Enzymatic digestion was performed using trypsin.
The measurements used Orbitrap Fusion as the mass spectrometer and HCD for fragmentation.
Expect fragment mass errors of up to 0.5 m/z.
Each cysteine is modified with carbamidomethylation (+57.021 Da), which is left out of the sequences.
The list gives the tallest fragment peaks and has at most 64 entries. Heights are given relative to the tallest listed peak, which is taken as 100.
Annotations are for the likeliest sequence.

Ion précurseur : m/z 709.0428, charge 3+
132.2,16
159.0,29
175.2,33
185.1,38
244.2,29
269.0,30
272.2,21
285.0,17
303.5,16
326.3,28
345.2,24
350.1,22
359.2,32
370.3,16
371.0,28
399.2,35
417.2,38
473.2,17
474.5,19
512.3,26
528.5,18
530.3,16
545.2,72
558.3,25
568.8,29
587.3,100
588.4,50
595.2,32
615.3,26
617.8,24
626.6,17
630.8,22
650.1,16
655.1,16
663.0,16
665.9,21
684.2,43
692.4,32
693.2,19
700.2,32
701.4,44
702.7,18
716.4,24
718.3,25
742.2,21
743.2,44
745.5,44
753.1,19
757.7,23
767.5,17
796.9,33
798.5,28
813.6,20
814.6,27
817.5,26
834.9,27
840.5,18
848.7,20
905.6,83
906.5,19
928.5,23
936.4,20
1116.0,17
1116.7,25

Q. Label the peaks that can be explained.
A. 159.0 = Imm-W, 175.2 = y1, 185.1 = a2, 359.2 = y3, 399.2 = b3, 474.5 = y4, 512.3 = b4, 545.2 = y5, 558.3 = y10++, 615.3 = y11++, 692.4 = y13++, 742.2 = b6, 743.2 = y14++, 745.5 = y7, 817.5 = b15-H2O++, 905.6 = y8, 906.5 = y8 isotope

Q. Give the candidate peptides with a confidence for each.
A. {"LVWIETPGNPLCTVADIAR": "99%"}

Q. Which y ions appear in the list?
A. y1, y3, y4, y5, y7, y8, y10, y11, y13 and y14.

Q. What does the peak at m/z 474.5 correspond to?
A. It is y4 at m/z 474.5: the last 4 residues (DIAR), charge 1+.

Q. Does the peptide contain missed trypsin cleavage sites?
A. None present.

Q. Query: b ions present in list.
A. b3, b4 and b6.